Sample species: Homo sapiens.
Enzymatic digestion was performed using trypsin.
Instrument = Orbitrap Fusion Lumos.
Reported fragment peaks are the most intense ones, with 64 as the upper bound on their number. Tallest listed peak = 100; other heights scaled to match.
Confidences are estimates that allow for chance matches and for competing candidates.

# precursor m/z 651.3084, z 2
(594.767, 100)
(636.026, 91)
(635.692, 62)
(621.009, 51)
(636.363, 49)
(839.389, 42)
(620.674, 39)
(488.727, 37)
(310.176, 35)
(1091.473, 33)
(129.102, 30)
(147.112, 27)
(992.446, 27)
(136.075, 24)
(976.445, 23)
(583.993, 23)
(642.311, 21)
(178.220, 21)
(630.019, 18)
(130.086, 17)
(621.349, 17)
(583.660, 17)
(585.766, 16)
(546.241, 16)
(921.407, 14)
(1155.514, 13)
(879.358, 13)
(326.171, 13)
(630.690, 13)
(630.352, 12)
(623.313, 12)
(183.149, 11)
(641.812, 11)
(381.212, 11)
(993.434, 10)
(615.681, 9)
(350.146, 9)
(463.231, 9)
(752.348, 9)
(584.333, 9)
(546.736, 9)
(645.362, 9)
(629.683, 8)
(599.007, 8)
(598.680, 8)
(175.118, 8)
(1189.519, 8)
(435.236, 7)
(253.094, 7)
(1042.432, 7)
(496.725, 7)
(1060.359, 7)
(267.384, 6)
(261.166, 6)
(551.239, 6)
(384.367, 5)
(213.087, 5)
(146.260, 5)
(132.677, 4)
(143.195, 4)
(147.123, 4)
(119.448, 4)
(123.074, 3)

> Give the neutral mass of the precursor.
The m/z less the proton mass (1.00728), all multiplied by 2, is 1300.602 Da.

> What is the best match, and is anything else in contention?
LPDHSENQAYK, 99%

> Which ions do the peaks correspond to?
{"129.10": "y1-H2O+", "130.09": "y1-NH3+", "136.08": "immonium Y", "147.11": "y1+", "183.15": "a2+", "213.09": "PD internal", "253.09": "DH internal", "310.18": "y2+", "326.17": "b3+", "350.15": "PDH internal", "381.21": "y3+", "435.24": "a4+", "463.23": "b4+", "488.73": "y8++", "496.73": "b9++", "546.24": "y9++", "585.77": "y10-H2O++", "594.77": "y10++", "623.31": "y5+", "642.31": "precursor-H2O++", "752.35": "y6+", "839.39": "y7+", "921.41": "b8+", "976.45": "y8+", "992.45": "b9+", "1091.47": "y9+", "1155.51": "b10+"}

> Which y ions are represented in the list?
y1, y2, y3, y5, y6, y7, y8, y9 and y10.

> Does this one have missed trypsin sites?
Zero missed sites.

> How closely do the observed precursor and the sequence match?
Expected m/z 651.3097; deviation -1.9 ppm.

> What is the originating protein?
Interphotoreceptor matrix proteoglycan 1 (IMPG1, Q17R60), residues 749 to 759.